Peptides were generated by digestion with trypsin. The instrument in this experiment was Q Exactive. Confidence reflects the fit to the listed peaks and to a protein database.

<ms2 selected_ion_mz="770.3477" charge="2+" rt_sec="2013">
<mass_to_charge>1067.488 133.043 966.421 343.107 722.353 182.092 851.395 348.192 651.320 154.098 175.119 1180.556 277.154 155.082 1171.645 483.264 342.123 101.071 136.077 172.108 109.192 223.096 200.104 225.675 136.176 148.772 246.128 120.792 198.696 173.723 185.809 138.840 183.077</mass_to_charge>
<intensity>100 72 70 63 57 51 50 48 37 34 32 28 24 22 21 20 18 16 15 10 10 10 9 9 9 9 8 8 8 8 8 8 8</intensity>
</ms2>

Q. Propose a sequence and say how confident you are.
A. QAC(cam)LTDEAGGNTFR
Conf.: secure

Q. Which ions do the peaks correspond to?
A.
a1	101.071
immonium C(cam)	133.043
a2	172.108
y1	175.119
b2-H2O	182.092
b2-NH3	183.077
b2	200.104
b3-H2O	342.123
b3-NH3	343.107
y6	651.320
y7	722.353
y8	851.395
y9	966.421
y10	1067.488
y11	1180.556

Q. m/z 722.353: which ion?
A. It is y7 at m/z 722.353: the last 7 residues (AGGNTFR), charge 1+.